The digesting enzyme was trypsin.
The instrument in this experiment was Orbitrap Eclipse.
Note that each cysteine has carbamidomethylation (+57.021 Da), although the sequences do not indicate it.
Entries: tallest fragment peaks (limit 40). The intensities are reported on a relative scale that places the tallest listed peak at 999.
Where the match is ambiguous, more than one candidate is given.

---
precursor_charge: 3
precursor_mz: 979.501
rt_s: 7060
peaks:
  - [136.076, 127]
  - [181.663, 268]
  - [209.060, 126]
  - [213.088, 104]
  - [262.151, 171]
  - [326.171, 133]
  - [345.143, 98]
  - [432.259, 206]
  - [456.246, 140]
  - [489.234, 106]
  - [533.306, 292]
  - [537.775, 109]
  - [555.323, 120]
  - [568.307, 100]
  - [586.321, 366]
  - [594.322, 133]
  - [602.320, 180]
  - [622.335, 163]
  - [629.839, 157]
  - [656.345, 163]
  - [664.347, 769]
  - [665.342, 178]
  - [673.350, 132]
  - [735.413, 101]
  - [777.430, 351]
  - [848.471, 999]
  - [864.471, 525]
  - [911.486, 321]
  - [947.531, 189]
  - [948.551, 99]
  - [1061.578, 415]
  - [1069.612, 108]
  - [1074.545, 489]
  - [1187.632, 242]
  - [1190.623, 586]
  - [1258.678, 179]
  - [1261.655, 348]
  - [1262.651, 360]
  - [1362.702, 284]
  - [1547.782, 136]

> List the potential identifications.
TDQKLPDIYIAMGQTAENVAIMTGISR
How sure: very strong

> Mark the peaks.
imm(Y) = 136.08; int. PD = 213.09; y2 = 262.15; int. LPD = 326.17; b3 = 345.14; y4 = 432.26; b8++ = 456.25; int. PDIY = 489.23; y5 = 533.31; b9++ = 537.78; b5-H2O = 568.31; b5 = 586.32; b10++ = 594.32; int. PDIYI = 602.32; y12-H2O++ = 622.34; b11++ = 629.84; y6 = 664.35; y13-NH3++ = 673.35; y7 = 777.43; y8 = 848.47; b8 = 911.49; y9 = 947.53; y10 = 1061.58; b9 = 1074.55; b10 = 1187.63; y11 = 1190.62; b11 = 1258.68; y12 = 1261.66; y12 isotope = 1262.65; y13 = 1362.70; y15 = 1547.78

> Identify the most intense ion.
m/z 848.471 = y8; the last 8 residues (AIMTGISR), charge 1+.

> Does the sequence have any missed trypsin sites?
It contains 1, located after K4.

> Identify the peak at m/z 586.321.
The m/z 586.321 peak is b5, meaning the first 5 residues (TDQKL), charge 1+.

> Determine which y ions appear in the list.
y2, y4, y5, y6, y7, y8, y9, y10, y11, y12, y13 and y15.